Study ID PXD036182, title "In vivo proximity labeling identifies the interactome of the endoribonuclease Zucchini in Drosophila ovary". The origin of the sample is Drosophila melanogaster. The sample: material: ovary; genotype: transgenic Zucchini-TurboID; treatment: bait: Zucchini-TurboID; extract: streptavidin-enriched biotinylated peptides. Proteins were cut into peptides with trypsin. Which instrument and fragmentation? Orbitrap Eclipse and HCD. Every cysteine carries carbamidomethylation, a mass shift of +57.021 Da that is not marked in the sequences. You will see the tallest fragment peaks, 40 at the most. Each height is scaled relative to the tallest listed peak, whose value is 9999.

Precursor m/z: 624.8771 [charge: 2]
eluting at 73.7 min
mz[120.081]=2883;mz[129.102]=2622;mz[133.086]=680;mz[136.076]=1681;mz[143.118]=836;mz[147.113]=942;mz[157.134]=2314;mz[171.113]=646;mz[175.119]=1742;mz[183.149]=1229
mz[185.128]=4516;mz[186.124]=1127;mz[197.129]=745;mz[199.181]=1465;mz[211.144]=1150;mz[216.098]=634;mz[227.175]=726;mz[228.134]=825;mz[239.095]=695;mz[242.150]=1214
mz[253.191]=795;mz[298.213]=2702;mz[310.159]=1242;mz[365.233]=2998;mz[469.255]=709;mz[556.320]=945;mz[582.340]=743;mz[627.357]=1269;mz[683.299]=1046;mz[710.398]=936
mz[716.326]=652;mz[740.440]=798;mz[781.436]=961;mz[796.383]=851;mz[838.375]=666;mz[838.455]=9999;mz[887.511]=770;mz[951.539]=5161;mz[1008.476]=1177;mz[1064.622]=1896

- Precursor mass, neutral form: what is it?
  1247.740 Da, the result of (m/z minus 1.00728) times 2.

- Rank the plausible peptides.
  ALLLGAQLFFR 99%

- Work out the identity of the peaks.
  175.119: y1, 469.255: y3, 582.340: y4, 710.398: y5, 781.436: y6, 838.455: y7, 951.539: y8, 1064.622: y9, 185.128: b2, 298.213: b3, 157.134: a2, 143.118: int(LG-28), 171.113: int(LG), 199.181: int(LL-28), 227.175: int(LL), 242.150: int(QL), 120.081: immonium F

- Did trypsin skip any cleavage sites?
  None present.

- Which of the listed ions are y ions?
  y1, y3, y4, y5, y6, y7, y8 and y9.

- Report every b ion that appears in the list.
  b2 and b3.

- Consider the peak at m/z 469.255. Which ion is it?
  Peak m/z 469.255 -> y3: the last 3 residues (FFR), charge 1+.